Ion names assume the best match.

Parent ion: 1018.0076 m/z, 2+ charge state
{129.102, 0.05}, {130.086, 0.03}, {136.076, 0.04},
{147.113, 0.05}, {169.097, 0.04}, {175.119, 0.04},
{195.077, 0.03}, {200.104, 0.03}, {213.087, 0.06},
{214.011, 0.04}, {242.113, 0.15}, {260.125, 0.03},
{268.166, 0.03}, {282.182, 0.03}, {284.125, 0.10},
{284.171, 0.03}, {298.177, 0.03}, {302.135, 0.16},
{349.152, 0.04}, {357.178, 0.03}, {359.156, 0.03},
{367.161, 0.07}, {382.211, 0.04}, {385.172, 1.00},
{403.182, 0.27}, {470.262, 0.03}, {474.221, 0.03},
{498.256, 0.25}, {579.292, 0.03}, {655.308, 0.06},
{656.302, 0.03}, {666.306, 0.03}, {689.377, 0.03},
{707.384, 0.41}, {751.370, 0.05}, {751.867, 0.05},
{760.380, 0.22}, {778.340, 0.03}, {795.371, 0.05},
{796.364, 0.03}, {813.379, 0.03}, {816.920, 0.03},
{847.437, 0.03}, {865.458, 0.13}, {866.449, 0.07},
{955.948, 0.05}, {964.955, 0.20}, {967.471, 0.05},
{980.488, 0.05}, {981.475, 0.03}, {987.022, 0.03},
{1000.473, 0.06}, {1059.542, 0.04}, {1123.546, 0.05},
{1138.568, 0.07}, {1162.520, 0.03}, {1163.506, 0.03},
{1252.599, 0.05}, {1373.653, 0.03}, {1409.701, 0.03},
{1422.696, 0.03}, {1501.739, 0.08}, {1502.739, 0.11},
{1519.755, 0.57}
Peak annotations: 385.172 b4-H2O, 1519.755 y15, 707.384 y6, 403.182 b4, 498.256 b5-H2O, 760.380 y15 2+, 302.135 b3, 242.113 internal-SAT-H2O, 865.458 y8, 1502.739 y15-NH3, 284.125 b3-H2O, 1501.739 y15-H2O, 213.087 b2-H2O, 751.867 y15-NH3 2+, 129.102 y1-H2O, 1252.599 y12, 751.370 y15-H2O 2+, 980.488 y9, 147.113 y1, 382.211 internal-PGLN, 689.377 y6-H2O, 816.920 y16 2+, 284.171 y2, 1422.696 y14, 130.086 y1-NH3, 268.166 internal-IPG, 847.437 y8-H2O, 260.125 internal-SAT
Rank 1: (+42.01)-TSATIPGLNGTDGTPPTQHK
Estimated probability: 99%
Next best: none found
Modifications: acetylation on the N-terminus
Formula: C86H139N25O32
Cleavages seen: 10 of 19
Observed mass: 2034.001 Da
Residues whose order the peaks leave open: T1-A3, G7-L8, N9-T11, G13-T14, P15-Q18

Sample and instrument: The protein sample was treated with trypsin for digestion. Instrument and fragmentation method: Q Exactive HF, HCD.